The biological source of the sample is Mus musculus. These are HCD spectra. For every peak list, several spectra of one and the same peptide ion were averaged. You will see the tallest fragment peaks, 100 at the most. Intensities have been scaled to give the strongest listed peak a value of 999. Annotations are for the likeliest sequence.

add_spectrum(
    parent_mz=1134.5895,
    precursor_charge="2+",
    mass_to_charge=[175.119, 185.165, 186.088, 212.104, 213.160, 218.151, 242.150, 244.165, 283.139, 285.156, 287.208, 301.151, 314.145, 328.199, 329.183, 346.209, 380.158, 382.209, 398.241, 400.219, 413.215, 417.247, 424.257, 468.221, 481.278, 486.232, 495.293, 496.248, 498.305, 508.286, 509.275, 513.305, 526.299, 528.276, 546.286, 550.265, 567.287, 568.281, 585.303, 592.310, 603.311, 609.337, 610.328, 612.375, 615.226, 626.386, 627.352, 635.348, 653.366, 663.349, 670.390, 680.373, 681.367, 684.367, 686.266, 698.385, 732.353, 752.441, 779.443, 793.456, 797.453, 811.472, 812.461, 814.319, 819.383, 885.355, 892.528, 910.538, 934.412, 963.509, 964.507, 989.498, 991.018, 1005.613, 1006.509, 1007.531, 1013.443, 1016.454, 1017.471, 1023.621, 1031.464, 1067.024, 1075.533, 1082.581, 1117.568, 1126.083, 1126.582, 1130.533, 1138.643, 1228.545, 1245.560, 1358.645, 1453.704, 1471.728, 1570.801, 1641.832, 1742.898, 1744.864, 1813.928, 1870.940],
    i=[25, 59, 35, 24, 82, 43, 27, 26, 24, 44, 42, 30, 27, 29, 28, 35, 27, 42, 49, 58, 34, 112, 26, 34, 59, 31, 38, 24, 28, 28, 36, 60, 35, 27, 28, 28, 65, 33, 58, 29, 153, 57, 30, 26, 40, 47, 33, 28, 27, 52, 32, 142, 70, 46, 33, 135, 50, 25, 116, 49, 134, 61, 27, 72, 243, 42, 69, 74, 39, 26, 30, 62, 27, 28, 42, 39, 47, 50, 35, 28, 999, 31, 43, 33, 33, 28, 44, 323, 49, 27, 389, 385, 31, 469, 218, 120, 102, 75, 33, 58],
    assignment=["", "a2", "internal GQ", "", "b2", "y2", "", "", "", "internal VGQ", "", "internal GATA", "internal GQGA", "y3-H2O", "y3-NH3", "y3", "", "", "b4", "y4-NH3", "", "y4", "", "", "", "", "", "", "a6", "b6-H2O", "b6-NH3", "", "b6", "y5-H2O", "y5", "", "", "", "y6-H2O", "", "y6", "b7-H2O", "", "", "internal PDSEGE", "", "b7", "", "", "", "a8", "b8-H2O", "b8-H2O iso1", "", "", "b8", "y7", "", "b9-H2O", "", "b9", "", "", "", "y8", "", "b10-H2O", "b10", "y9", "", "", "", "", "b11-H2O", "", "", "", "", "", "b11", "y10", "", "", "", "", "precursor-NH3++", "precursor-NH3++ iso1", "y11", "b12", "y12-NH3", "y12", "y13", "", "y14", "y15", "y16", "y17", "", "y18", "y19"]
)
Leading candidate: LVGQGATAVLLDVPDSEGEAQAK (99%)
PTMs: none | Calculated mass: 2267.1645 Da | Cleavages seen: 19 of 22 | Residues whose order the peaks leave open: L1-V2, G3-Q4, A22-K23